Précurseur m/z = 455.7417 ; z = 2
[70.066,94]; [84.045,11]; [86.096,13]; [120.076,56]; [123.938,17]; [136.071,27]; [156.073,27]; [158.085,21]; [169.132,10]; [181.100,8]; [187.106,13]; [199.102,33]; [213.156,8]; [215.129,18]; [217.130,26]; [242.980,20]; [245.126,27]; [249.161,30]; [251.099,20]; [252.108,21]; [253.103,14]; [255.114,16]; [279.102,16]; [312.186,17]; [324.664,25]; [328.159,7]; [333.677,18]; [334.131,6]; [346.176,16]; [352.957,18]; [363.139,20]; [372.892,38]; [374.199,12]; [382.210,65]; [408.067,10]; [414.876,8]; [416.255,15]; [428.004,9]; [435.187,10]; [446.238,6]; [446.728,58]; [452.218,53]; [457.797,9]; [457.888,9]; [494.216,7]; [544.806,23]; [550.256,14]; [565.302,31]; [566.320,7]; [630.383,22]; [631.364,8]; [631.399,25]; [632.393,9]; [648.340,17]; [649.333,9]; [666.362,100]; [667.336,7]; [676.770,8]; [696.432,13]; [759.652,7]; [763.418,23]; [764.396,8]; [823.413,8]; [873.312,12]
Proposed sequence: FPTIYNR - 0.85
Elemental formula: C43H63N11O11
Theoretical neutral mass: 909.4709 Da
Bond coverage: 4 of 6
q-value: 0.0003
From protein: Cation:proton antiporter (mnhG, I3R3G9)
Position in protein: 40-46
Organism: Haloferax mediterranei
Neutral mass: 909.469 Da
Fragment ions: y5 at 666.362, imm P at 70.066, y6²⁺ at 382.210, parent-H2O²⁺ at 446.728, y3 at 452.218, y4 at 565.302, b2 at 245.126, a2 at 217.130, y6 at 763.418, y5²⁺ at 333.677, y5-H2O at 648.340, b3 at 346.176, imm L/I at 86.096, y5-NH3 at 649.333, b3-H2O at 328.159

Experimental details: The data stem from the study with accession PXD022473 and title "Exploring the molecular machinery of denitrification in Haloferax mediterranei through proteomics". Taxon: Haloferax mediterranei ATCC 33500. Experimental condition: strain: R-4 (ATCC 33500); material: membrane fraction (detergent micelles); genotype: wild type; treatment: anaerobic with 50 mM nitrate (denitrifying); time: 6 days anaerobic incubation; medium: 20% salt water with 0.5% yeast extract; extract: Triton X-100 solubilised membrane proteins; method: reversed-phase peptide LC, positive ESI QTOF, Auto MS/MS. The digestion used trypsin. Which fragmentation method? CID.